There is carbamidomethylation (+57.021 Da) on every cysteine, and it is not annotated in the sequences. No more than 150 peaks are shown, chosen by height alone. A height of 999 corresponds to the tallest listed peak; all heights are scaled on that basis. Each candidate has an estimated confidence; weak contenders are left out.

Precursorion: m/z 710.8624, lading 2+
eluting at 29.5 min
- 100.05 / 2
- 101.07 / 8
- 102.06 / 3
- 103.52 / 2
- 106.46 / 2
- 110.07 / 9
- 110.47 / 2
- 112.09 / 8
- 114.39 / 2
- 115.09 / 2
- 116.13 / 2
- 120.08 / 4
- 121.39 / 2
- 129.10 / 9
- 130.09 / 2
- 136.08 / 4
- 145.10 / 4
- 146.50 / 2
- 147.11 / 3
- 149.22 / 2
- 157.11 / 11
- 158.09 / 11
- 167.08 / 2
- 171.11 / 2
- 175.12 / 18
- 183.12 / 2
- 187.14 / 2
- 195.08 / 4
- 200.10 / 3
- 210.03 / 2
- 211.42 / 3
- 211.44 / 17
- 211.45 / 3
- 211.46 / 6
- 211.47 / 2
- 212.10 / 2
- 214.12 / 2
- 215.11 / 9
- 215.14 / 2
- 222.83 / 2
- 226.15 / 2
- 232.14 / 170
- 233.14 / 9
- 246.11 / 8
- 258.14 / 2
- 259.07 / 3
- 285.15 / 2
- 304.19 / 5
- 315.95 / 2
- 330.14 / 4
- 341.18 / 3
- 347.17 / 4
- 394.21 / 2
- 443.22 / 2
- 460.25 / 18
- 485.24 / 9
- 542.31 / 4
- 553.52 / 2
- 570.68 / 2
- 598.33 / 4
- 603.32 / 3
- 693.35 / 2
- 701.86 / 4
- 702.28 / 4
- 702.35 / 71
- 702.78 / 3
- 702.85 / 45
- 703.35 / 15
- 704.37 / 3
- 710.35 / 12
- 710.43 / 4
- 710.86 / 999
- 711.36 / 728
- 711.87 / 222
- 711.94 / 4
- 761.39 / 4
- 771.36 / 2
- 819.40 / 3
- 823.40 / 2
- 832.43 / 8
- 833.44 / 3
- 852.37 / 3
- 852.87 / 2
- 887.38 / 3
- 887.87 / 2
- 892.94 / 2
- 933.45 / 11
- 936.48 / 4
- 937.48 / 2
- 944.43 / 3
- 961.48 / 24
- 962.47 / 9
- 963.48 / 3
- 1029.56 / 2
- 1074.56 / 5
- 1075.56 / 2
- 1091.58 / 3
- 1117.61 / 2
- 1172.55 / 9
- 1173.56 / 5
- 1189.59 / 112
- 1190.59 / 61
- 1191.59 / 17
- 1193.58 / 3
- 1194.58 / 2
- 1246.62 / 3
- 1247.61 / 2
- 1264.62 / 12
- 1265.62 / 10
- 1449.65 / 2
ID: RAQEIYAELDGR
Estimated probability: 0.99
Mods: none
Explained intensity: 92%
Bond coverage: 10 of 11
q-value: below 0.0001
From protein: M20/M25/M40 family metallo-hydrolase (H16_B1105, Q0K278)
Neutral mass: 1419.710 Da
Matched peaks: p^2+ 710.86, p^2+ iso1 711.36, p^2+ iso2 711.87, y2 232.14, b10 1189.59, p-NH3^2+ 702.35, b10 iso1 1190.59, p-NH3^2+ iso1 702.85, b8 961.48, y4 460.25, y1 175.12, b10 iso2 1191.59, p-NH3^2+ iso2 703.35, y11 1264.62, y1-NH3 158.09, y1-H2O 157.11, y11 iso1 1265.62, b8 iso1 962.47, y2 iso1 233.14, b4 485.24, b10-NH3 1172.55, y2-NH3 215.11, imm R-NH3 112.09, b7 832.43, imm Q 101.07, b9 1074.56, b10-NH3 iso1 1173.56, b6 761.39, y3-NH3 330.14, b5 598.33, imm Y 136.08, y8 936.48, p-H2O^2+ 701.86, y3 347.17, imm E 102.06, b8 iso2 963.48, b11 1246.62, AQ internal 200.10, b7 iso1 833.44, y10 1193.58, y8 iso1 937.48, y4-NH3 443.22, y7 823.40, b9 iso1 1075.56, y10 iso1 1194.58

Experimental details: The material is from Cupriavidus necator H16. Sample details: strain: H16 (DSM 428); genome: GCA_000009285.2; material: whole cells; setting: chemostat steady state; medium: minimal medium, ammonium limitation (fructose carbon source); dilution rate: 0.25 per hour. The peptides come from proteins digested with trypsin. Mass spectrometer Q Exactive HF, fragmentation HCD.